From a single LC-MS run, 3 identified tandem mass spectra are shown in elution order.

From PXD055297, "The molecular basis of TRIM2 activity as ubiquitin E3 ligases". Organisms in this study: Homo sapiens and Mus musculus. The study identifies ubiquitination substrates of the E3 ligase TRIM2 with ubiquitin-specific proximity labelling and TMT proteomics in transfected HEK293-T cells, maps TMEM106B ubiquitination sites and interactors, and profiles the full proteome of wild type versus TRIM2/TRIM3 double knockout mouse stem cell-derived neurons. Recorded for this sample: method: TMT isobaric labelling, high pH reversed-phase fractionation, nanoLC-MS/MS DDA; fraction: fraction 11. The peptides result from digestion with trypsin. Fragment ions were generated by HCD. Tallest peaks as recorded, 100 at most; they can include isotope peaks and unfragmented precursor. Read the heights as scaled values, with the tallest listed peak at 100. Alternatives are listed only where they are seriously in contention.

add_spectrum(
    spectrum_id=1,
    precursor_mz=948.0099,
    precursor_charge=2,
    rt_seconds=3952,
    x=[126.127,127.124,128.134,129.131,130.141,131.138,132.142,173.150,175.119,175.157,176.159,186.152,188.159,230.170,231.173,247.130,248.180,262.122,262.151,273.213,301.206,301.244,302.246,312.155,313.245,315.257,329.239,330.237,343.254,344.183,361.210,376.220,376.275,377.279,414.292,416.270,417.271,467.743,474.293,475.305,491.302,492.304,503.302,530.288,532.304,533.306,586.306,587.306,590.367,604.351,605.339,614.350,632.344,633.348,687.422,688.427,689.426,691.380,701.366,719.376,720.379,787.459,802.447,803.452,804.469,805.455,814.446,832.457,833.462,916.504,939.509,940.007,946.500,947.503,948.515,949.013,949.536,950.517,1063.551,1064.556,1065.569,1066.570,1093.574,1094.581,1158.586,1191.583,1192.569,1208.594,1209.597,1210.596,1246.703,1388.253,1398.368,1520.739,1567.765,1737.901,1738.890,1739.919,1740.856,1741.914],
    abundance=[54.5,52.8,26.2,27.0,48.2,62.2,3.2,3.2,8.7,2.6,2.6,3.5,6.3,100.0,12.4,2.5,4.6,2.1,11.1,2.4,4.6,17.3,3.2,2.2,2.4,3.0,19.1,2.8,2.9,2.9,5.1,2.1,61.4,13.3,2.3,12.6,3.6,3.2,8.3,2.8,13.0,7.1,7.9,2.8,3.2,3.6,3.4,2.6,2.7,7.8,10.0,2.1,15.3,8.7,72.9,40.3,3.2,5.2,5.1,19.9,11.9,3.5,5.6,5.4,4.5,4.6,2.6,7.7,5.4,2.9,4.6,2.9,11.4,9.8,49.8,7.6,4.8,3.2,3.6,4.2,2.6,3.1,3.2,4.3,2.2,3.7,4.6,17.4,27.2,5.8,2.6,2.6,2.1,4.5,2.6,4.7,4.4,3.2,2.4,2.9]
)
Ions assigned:
- y1, 376.28
- y2, 491.30
- y3, 590.37
- y4, 687.42
- y5, 802.45
- y7, 1063.55
- b1, 329.24
- b2, 416.27
- b3, 503.30
- b4, 632.34
- b5, 719.38
- b6, 832.46
- b8, 1093.57
- b9, 1208.59
- b5-18, 701.37
- b6-18, 814.45
- b9-17, 1191.58
- a1, 301.24
- a3, 475.31
- a4, 604.35
- a5, 691.38
- a6, 804.47
- a8, 1065.57
- int. DPV, 312.16
- whole tag, 230.17
- tag reporter, 126.13
- tag reporter, 127.12
- tag reporter, 128.13
- tag reporter, 129.13
- tag reporter, 130.14
- tag reporter, 131.14
- tag reporter M+1, 132.14
- whole tag M+1, 231.17
- a1 M+1, 302.25
- y1 M+1, 377.28
- b2 M+1, 417.27
- y2 M+1, 492.30
- b4 M+1, 633.35
- y4 M+1, 688.43
- y4 M+2, 689.43
- b5 M+1, 720.38
- y5 M+1, 803.45
- b6 M+1, 833.46
- y7 M+1, 1064.56
- a8 M+1, 1066.57
Peptide: [+229.1629]-VSSESINFDPVDK[+229.1629] - near certain
Modified residues: a TMT 6/10/11-plex tag on the N-terminus and a TMT 6/10/11-plex tag on K13 | Precursor mass error: -2.0 ppm | Protein: Interleukin-6 receptor subunit beta (Il6st, Q00560)

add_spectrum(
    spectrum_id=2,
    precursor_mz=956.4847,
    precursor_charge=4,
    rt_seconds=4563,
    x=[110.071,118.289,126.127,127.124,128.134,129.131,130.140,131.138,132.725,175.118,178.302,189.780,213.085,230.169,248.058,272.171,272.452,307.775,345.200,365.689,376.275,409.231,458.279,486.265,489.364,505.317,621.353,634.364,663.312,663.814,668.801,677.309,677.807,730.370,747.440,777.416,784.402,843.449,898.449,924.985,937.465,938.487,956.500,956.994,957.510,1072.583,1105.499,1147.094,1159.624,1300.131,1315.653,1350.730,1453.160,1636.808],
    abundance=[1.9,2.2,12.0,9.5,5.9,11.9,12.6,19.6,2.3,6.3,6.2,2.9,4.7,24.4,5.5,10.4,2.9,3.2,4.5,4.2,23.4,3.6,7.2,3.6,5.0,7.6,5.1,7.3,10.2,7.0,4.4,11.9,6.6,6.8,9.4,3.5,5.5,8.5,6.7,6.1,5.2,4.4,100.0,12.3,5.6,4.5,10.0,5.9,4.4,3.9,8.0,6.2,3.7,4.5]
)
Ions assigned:
- y1, 376.28
- y2, 505.32
- y3, 634.36
- y4, 747.44
- y8, 1159.62
- y16^2+, 1147.09
- b1, 345.20
- b2, 458.28
- b3, 621.35
- b4, 784.40
- b5, 898.45
- whole tag, 230.17
- tag reporter, 126.13
- tag reporter, 127.12
- tag reporter, 128.13
- tag reporter, 129.13
- tag reporter, 130.14
- tag reporter, 131.14
Peptide: [+229.1629]-DIYYNNM[+15.9949]EEIC[+57.0215]GGEK[+229.1629]PYLSPDILEEK[+229.1629] - very likely
Modified residues: a TMT 6/10/11-plex tag on the N-terminus, oxidation on M7, carbamidomethylation on C11, a TMT 6/10/11-plex tag on K15 and a TMT 6/10/11-plex tag on K26 | Precursor mass error: +2.8 ppm | Protein: Atlastin-3 (Atl3, Q91YH5)

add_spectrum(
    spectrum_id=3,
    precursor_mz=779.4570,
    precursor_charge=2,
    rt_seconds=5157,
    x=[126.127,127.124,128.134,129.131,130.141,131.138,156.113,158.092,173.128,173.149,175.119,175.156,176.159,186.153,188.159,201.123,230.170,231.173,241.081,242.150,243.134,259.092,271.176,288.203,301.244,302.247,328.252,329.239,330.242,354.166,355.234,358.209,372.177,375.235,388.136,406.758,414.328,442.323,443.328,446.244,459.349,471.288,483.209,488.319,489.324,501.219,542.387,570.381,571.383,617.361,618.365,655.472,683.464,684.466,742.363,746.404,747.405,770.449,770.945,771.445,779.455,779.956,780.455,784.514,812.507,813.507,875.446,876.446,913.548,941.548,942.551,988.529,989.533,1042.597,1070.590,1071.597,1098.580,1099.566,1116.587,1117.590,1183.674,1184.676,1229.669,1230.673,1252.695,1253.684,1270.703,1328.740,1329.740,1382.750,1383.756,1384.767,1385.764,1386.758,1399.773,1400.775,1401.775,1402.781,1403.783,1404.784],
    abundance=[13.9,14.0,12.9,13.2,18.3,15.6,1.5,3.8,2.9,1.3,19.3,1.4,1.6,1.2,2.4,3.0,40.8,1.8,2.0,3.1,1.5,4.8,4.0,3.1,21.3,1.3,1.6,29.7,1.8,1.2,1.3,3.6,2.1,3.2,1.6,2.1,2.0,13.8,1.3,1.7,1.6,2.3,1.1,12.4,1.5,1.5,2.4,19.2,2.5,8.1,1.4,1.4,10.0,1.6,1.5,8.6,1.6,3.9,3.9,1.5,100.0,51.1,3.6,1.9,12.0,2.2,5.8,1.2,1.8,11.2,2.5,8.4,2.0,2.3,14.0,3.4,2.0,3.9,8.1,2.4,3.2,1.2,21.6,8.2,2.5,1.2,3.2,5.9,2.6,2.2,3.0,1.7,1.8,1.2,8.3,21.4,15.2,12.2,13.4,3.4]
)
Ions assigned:
- y1, 175.12
- y2, 288.20
- y3, 375.24
- y4, 488.32
- y5, 617.36
- y6, 746.40
- y7, 875.45
- y8, 988.53
- y9, 1116.59
- y10, 1229.67
- b1, 329.24
- b2, 442.32
- b3, 570.38
- b4, 683.46
- b5, 812.51
- b6, 941.55
- b7, 1070.59
- b8, 1183.67
- b9, 1270.70
- y1-17, 158.09
- y2-17, 271.18
- y3-17, 358.21
- y4-17, 471.29
- y9-18, 1098.58
- y9-17, 1099.57
- b9-18, 1252.70
- a1, 301.24
- a2, 414.33
- a3, 542.39
- a4, 655.47
- a5, 784.51
- a6, 913.55
- a7, 1042.60
- precursor-18^2+, 770.45
- precursor^2+, 779.46
- int. LS-28, 173.13
- int. LS, 201.12
- int. EE-18, 241.08
- int. LQ, 242.15
- int. LE, 243.13
- int. EE, 259.09
- int. LEE-18, 354.17
- int. LQL, 355.23
- int. LEE, 372.18
- int. EEE, 388.14
- int. LEEE, 501.22
- whole tag, 230.17
- tag reporter, 126.13
- tag reporter, 127.12
- tag reporter, 128.13
- tag reporter, 129.13
- tag reporter, 130.14
- tag reporter, 131.14
- whole tag M+1, 231.17
- a1 M+1, 302.25
- b1 M+1, 330.24
- b2 M+1, 443.33
- y4 M+1, 489.32
- b3 M+1, 571.38
- y5 M+1, 618.37
- b4 M+1, 684.47
- y6 M+1, 747.41
- precursor-18^2+ M+1, 770.95
- precursor-18^2+ M+2, 771.45
- precursor^2+ M+1, 779.96
- precursor^2+ M+2, 780.46
- b5 M+1, 813.51
- y7 M+1, 876.45
- b6 M+1, 942.55
- y8 M+1, 989.53
- b7 M+1, 1071.60
- y9 M+1, 1117.59
- b8 M+1, 1184.68
- y10 M+1, 1230.67
Peptide: [+229.1629]-VLQLEEELSLR - near certain
Modified residues: a TMT 6/10/11-plex tag on the N-terminus | Precursor mass error: +1.1 ppm